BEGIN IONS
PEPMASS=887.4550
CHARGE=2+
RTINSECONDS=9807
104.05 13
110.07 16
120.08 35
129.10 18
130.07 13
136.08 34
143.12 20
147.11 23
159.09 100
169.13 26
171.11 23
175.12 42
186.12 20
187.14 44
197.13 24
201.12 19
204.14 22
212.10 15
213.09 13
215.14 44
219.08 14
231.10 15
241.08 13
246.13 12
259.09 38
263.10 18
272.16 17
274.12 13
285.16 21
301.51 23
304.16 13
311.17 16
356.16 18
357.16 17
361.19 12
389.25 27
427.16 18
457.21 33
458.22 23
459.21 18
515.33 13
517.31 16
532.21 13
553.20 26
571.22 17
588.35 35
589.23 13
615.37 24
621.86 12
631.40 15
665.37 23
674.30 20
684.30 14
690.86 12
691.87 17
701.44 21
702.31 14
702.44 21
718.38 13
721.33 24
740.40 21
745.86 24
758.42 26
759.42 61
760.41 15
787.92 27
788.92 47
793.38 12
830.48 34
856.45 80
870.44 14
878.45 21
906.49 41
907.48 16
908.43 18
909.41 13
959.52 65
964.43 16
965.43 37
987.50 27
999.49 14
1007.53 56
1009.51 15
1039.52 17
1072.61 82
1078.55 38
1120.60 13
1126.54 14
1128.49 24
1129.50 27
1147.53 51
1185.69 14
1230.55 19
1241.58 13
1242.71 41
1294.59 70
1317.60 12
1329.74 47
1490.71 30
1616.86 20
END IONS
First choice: EEWSGLLEELAQK(cam)GK
Reliability: fairly high, 90%
Chemical formula: C78H124N20O27
Precursor error: +0.5 ppm
Share of listed intensity explained: 32%
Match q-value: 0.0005
Observed mass: 1772.895 Da
Matched peaks:
ion	m/z
y1	147.11
y2	204.14
y3	389.25
y4	517.31
y5	588.35
y6	701.44
y7	830.48
y8	959.52
y9	1072.61
y10	1185.69
y11	1242.71
y11^2	621.86
y12	1329.74
y12^2	665.37
y13^2	758.42
b2	259.09
b4	532.21
b5	589.23
b6	702.31
y1-H2O	129.10
y2-H2O	186.12
b2-H2O	241.08
b3-H2O	427.16
b5-H2O	571.22
b6-H2O	684.30
a2	231.10
p-H2O^2	878.45
imm(W)	159.09

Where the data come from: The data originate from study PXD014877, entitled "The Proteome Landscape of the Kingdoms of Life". Sample conditions: organism: Gallus gallus; fraction: high-pH fraction 7. The digesting enzyme was trypsin. Peptides were fragmented with HCD and the spectra were recorded on Q Exactive.